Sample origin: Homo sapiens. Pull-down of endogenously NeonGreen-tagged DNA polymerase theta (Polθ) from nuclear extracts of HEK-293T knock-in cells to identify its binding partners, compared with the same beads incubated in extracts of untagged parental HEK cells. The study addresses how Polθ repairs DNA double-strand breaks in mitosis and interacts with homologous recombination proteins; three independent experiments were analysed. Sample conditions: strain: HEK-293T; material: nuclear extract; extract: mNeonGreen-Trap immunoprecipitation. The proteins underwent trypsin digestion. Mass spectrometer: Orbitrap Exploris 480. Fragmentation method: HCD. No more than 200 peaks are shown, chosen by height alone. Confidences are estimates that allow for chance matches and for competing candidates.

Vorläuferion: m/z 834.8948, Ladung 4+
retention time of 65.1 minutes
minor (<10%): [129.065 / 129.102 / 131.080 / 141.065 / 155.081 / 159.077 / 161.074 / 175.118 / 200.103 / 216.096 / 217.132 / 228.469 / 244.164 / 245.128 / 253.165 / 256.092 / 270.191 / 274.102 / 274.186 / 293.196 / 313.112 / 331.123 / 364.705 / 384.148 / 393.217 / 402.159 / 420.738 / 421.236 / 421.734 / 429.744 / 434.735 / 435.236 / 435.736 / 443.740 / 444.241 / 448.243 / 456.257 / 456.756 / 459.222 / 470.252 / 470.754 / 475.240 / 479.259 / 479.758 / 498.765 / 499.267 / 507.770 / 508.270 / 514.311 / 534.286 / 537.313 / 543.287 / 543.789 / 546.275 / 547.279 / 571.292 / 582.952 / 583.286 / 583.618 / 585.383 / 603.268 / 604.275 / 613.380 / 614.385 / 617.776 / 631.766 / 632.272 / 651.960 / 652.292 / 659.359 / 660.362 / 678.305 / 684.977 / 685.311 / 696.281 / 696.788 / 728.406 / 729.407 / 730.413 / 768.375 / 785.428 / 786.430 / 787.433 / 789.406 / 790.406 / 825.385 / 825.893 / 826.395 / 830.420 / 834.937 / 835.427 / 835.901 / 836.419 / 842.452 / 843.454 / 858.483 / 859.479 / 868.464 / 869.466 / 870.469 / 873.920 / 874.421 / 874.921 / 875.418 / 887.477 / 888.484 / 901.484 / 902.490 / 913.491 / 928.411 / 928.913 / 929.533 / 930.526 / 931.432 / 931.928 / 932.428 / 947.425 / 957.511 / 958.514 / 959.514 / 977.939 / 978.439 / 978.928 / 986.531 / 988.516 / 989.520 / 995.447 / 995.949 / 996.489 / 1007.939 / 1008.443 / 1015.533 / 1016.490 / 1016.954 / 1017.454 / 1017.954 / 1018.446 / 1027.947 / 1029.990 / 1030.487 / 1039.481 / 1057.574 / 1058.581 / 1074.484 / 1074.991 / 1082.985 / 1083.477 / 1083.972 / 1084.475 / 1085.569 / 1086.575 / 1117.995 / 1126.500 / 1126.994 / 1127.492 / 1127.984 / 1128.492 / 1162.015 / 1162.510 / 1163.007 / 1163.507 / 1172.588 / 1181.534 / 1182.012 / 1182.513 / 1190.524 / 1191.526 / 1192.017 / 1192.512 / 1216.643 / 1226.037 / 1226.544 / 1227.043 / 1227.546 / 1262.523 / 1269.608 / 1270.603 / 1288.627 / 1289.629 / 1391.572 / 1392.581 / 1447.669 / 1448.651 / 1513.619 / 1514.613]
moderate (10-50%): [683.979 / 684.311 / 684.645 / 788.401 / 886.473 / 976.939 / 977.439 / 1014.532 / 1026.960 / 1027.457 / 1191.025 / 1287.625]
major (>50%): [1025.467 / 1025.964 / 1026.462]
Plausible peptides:
1) LRPFVDGTAGASDPPCVRGM(+15.99)DSCSLEIANWR - confident, 99%
Modified residues: oxidation on M20; Monoisotopic mass: 3335.5486 Da; Precursor mass error: +0.5 ppm; Intensity explained: 81%; Bond coverage: 20 of 30; Protein: Kinesin-like protein KIF22 (KIF22, Q14807); Residues: 50-80; Observed mass: 3335.550 Da; Order taken from the database: L1-R2, P3-F4, C16-C23, N29-W30
Peak identities:
| m/z | ion |
|---|---|
| 129.065 | internal-AG |
| 131.080 | internal-GT-CO |
| 141.065 | internal-GT-H2O |
| 159.077 | internal-GT |
| 175.118 | y1 |
| 200.103 | internal-AGA |
| 216.096 | internal-GAS |
| 217.132 | internal-PF-CO |
| 245.128 | internal-PF |
| 253.165 | b2-NH3 |
| 256.092 | internal-DGT-H2O |
| 270.191 | b2 |
| 274.102 | internal-DGT |
| 331.123 | internal-GASD |
| 364.705 | b6 2+ |
| 393.217 | b7 2+ |
| 434.735 | b8-H2O 2+ |
| 435.236 | b8-H2O 2+ isotope |
| 435.736 | b8-H2O 2+ 2nd isotope |
| 443.740 | b8 2+ |
| 444.241 | b8 2+ isotope |
| 459.222 | internal-PFVD |
| 470.252 | b9-H2O 2+ |
| 470.754 | b9-H2O 2+ isotope |
| 475.240 | y3 |
| 479.259 | b9 2+ |
| 479.758 | b9 2+ isotope |
| 498.765 | b10-H2O 2+ |
| 499.267 | b10-H2O 2+ isotope |
| 507.770 | b10 2+ |
| 508.270 | b10 2+ isotope |
| 514.311 | b4 |
| 534.286 | b11-H2O 2+ |
| 543.287 | b11 2+ |
| 543.789 | b11 2+ isotope |
| 546.275 | y4 |
| 547.279 | y4 isotope |
| 585.383 | a5 |
| 613.380 | b5 |
| 614.385 | b5 isotope |
| 659.359 | y5 |
| 660.362 | y5 isotope |
| 683.979 | y18 3+ |
| 684.311 | y18 3+ isotope |
| 684.645 | y18 3+ 2nd isotope |
| 684.977 | y18 3+ 3rd isotope |
| 728.406 | b6 |
| 729.407 | b6 isotope |
| 730.413 | b6 2nd isotope |
| 785.428 | b7 |
| 786.430 | b7 isotope |
| 787.433 | b7 2nd isotope |
| 788.401 | y6 |
| 789.406 | y6 isotope |
| 790.406 | y6 2nd isotope |
| 858.483 | a8 |
| 859.479 | a8 isotope |
| 868.464 | b8-H2O |
| 869.466 | b8-H2O isotope |
| 870.469 | b8-H2O 2nd isotope |
| 886.473 | b8 |
| 887.477 | b8 isotope |
| 888.484 | b8 2nd isotope |
| 901.484 | y7 |
| 902.490 | y7 isotope |
| 928.411 | y16 2+ |
| 928.913 | y16 2+ isotope |
| 957.511 | b9 |
| 958.514 | b9 isotope |
| 959.514 | b9 2nd isotope |
| 976.939 | y17 2+ |
| 977.439 | y17 2+ isotope |
| 977.939 | y17 2+ 2nd isotope |
| 978.439 | y17 2+ 3rd isotope |
| 986.531 | a10 |
| 988.516 | y8 |
| 989.520 | y8 isotope |
| 1014.532 | b10 |
| 1015.533 | b10 isotope |
| 1016.954 | y18-NH3 2+ |
| 1017.454 | y18-NH3 2+ isotope |
| 1017.954 | y18-NH3 2+ 2nd isotope |
| 1025.467 | y18 2+ |
| 1025.964 | y18 2+ isotope |
| 1026.462 | y18 2+ 2nd isotope |
| 1026.960 | y18 2+ 3rd isotope |
| 1057.574 | a11 |
| 1058.581 | a11 isotope |
| 1082.985 | y19 2+ |
| 1085.569 | b11 |
| 1086.575 | b11 isotope |
| 1126.500 | y20 2+ |
| 1126.994 | y20 2+ isotope |
| 1127.492 | y20 2+ 2nd isotope |
| 1127.984 | y20 2+ 3rd isotope |
| 1162.015 | y21 2+ |
| 1162.510 | y21 2+ isotope |
| 1163.007 | y21 2+ 2nd isotope |
| 1163.507 | y21 2+ 3rd isotope |
| 1182.012 | y22-NH3 2+ |
| 1182.513 | y22-NH3 2+ isotope |
| 1190.524 | y22 2+ |
| 1191.025 | y22 2+ isotope |
| 1191.526 | y22 2+ 2nd isotope |
| 1192.017 | y22 2+ 3rd isotope |
| 1226.037 | y23 2+ |
| 1226.544 | y23 2+ isotope |
| 1227.043 | y23 2+ 2nd isotope |
| 1227.546 | y23 2+ 3rd isotope |
| 1269.608 | b13-H2O |
| 1270.603 | b13-H2O isotope |
| 1287.625 | b13 |
| 1288.627 | b13 isotope |
| 1289.629 | b13 2nd isotope |